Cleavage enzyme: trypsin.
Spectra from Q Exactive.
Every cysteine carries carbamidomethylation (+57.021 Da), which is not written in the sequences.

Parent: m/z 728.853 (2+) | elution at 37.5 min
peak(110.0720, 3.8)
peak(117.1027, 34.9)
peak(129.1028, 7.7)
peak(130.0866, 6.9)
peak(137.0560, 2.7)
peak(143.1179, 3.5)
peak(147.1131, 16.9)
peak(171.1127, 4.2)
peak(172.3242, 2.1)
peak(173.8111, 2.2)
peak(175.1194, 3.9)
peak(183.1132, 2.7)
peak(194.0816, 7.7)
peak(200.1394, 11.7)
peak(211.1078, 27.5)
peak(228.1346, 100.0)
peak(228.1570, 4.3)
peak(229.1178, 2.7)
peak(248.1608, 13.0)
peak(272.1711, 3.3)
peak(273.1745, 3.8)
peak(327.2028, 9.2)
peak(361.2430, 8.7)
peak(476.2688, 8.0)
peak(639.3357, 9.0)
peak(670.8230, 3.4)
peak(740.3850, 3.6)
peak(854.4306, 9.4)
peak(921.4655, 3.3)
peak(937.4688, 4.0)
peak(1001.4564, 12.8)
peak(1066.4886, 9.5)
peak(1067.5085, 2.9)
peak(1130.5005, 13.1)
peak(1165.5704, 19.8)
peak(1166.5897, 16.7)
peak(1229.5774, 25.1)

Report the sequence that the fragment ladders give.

Taking the precursor at m/z 728.853 with its charge of 2+, we get a neutral mass of 1455.691 Da.

y series read C-terminus first; origin at water plus a proton (19.018):
y1 147.1131: +128.0953 = K
y2 248.1608: +101.0477 = T
y3 361.2430: +113.0822 = L/I
y4 476.2688: +115.0258 = D
y5 639.3357: +163.0669 = Y
y6 740.3850: +101.0493 = T
y7 854.4306: +114.0456 = N
y8 1001.4564: +147.0258 = M(+15.99)
y9 1130.5005: +129.0441 = E
y10 1229.5774: +99.0769 = V
Going from the last y ion to the whole peptide (MH+): 227.12 = tentatively A + R, or L/I + N, or Q + V, order unknown

The b-ion series, read from the N-terminus, with a start of 1.007 (one proton):
b2 228.1346: +227.1273 = tentatively A + R, or L/I + N, or Q + V, order unknown
b3 327.2028: +99.0682 = V

Combined: [227.1273]VEM(ox)NTYDLTK. These steps give only the mass of each gap. Leu and Ile weigh the same, so both are written L.

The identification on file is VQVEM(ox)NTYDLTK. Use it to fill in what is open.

227.1273 Da is VQ, whose residues add up to 227.127.
Total: 1455.692 Da calculated, 1455.691 Da from the precursor.

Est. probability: 0.99
Explained peaks:
- y1-H2O+, 129.1028
- y1-NH3+, 130.0866
- y1+, 147.1131
- a2+, 200.1394
- b2-NH3+, 211.1078
- b2+, 228.1346
- int VE, 229.1178
- y2+, 248.1608
- b3+, 327.2028
- y3+, 361.2430
- y4+, 476.2688
- y5+, 639.3357
- y6+, 740.3850
- y7+, 854.4306
- y8-CH4SO+, 937.4688
- y8+, 1001.4564
- y9+, 1130.5005
- y10-CH4SO+, 1165.5704
- y10+, 1229.5774